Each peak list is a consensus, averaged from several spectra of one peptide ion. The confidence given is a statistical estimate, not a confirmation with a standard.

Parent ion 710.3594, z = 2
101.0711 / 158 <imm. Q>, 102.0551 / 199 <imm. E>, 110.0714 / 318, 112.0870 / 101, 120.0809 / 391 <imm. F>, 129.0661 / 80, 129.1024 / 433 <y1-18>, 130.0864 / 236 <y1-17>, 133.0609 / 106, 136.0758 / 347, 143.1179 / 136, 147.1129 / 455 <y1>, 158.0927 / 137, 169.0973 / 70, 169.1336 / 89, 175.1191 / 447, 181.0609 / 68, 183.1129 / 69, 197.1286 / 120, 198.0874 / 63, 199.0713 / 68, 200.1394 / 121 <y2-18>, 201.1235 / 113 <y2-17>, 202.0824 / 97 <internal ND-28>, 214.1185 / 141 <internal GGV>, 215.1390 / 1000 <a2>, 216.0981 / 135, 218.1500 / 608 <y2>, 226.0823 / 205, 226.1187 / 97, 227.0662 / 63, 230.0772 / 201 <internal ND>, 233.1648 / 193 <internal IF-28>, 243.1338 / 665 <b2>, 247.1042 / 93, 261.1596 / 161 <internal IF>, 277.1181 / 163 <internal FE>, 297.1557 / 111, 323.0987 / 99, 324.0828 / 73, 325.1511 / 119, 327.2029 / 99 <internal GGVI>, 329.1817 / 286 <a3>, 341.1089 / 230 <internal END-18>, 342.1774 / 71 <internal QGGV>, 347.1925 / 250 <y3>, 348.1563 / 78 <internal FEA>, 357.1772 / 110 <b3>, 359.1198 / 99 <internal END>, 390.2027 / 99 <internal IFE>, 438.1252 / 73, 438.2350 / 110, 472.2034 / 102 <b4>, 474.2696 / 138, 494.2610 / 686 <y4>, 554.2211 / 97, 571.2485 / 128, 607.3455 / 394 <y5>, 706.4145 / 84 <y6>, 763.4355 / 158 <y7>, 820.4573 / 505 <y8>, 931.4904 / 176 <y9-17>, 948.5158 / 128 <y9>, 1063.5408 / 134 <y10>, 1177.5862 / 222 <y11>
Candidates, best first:
1) IENDQGGVIFEAK (firm, 99%)
Chemical formula: C62H98N16O22
Share of listed intensity explained: 71%
From protein: Penicillin-binding protein 1A (mrcA, P02918)
Residues: 595-607
Stretches of unproven order: I1-E2

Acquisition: The specimen is from Escherichia coli. The fragmentation method was HCD.